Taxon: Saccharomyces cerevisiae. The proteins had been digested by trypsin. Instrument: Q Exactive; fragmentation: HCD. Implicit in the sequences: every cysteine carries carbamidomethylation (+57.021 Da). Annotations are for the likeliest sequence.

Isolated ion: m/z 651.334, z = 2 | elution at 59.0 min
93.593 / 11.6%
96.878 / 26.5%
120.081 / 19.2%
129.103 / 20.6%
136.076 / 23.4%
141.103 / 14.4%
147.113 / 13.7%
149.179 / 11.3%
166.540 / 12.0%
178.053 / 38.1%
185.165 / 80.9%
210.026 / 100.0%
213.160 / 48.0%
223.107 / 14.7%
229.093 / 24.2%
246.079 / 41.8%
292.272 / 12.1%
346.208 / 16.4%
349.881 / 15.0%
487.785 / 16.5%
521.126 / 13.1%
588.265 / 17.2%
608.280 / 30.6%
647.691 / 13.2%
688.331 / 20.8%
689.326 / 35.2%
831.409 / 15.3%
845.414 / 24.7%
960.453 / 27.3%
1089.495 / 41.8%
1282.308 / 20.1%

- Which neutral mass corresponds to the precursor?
  The m/z less the proton mass (1.00728), all multiplied by 2, is 1300.653 Da.

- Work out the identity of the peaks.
  y1 +K at 147.113, y3 +AQ at 346.208, y7 at 831.409, y8 +E at 960.453, y9 +E at 1089.495, b2 +VL at 213.160, y1-H2O at 129.103, a2 at 185.165

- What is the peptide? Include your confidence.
  VLEEQEEVAQK, confident, 99%

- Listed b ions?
  b2.

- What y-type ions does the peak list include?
  y1, y3, y7, y8 and y9.

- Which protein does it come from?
  Metallothionein expression activator (ACE2, P21192), residues 229 to 239.